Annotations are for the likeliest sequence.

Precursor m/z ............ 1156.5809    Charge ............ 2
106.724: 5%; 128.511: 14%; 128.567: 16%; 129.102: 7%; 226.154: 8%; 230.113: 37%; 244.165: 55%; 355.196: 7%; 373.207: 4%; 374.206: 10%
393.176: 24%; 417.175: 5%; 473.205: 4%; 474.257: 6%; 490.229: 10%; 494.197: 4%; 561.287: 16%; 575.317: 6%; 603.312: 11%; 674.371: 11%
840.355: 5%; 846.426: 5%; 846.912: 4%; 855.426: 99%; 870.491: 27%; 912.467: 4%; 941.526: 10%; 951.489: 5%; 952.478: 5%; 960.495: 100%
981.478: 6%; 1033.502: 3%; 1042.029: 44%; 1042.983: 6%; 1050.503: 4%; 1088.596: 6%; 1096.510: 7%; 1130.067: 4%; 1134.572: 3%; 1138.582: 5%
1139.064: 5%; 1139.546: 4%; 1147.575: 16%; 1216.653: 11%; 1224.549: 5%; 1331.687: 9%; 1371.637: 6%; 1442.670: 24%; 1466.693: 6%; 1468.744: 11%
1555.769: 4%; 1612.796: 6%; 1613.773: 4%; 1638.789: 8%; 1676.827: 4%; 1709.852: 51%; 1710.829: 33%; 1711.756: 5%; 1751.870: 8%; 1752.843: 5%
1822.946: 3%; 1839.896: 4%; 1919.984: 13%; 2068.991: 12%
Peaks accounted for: 129.102 [y1-18] | 226.154 [y2-18] | 230.113 [b2] | 244.165 [y2] | 355.196 [y3-18] | 373.207 [y3] | 374.206 [internal YPL] | 393.176 [b3] | 473.205 [b4-17] | 474.257 [y4] | 490.229 [b4] | 494.197 [internal PGSHD] | 561.287 [y5] | 575.317 [a5] | 603.312 [b5] | 674.371 [y6] | 846.426 [y16-18(2+)] | 846.912 [y16-17(2+)] | 855.426 [y16(2+)] | 870.491 [y8] | 941.526 [y9] | 951.489 [y18-18(2+)] | 960.495 [y18(2+)] | 981.478 [b9] | 1042.029 [y19(2+)] | 1088.596 [y10] | 1096.510 [b10] | 1147.575 [precursor-18(2+)] | 1216.653 [y11] | 1331.687 [y12] | 1371.637 [b12] | 1442.670 [b13] | 1468.744 [y13] | 1555.769 [y14] | 1612.796 [y15] | 1638.789 [b15] | 1709.852 [y16] | 1751.870 [b16] | 1822.946 [y17] | 1919.984 [y18] | 2068.991 [b19]
Candidate: TQYPLPGSHDQFAPVLSTEPK
How sure: 99%
Precursor mass error: -0.5 ppm
Intensity explained: 82%
Bonds covered: 17 of 20
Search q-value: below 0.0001
Order not shown by the fragments: T1-Q2, P14-V15, P20-K21

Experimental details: Conditions of this sample: material: tempeh; extract: SDS lysate, S-Trap tryptic peptides. Cleaved with trypsin. Data were collected with HCD fragmentation on Orbitrap Exploris 480.